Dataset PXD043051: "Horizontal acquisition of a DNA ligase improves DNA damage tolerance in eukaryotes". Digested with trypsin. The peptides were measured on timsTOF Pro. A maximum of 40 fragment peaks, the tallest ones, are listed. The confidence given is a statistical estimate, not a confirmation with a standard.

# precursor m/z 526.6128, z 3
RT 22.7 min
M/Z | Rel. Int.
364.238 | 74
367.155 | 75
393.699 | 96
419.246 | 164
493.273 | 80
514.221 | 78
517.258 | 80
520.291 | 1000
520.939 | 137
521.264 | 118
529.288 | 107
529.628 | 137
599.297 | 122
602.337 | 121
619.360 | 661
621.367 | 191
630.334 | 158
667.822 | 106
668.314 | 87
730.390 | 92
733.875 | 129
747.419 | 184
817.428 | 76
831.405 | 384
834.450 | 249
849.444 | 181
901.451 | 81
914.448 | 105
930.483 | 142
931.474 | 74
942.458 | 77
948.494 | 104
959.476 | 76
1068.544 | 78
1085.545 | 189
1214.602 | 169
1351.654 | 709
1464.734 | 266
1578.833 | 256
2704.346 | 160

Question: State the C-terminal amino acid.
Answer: R (arginine).

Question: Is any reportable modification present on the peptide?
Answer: Yes, it carries oxidation on H5.

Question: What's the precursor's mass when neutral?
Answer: Evaluating 3 × (m/z − 1.00728) gives 1576.817 Da.

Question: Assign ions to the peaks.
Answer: 364.238 is b3+; 419.246 is y3+; 493.273 is b4+; 520.291 is y4+; 520.939 is prec-NH3+++; 521.264 is b9-NH3++; 599.297 is y10-NH3++; 602.337 is y5-NH3+; 619.360 is y5+; 667.822 is y11-NH3++; 730.390 is y6-NH3+; 747.419 is y6+; 831.405 is b7+; 931.474 is a8+; 942.458 is b8-NH3+; 959.476 is b8+; 1068.544 is y9-NH3+; 1085.545 is y9+; 1214.602 is y10+; 1351.654 is y11+; 1464.734 is y12+

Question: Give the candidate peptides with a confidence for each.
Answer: LLHEH[+15.9949]NAQVTLMR
P(correct): 98%

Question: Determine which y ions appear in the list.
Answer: y3, y4, y5, y6, y9, y10, y11 and y12.

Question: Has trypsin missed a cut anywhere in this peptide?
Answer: The peptide contains none.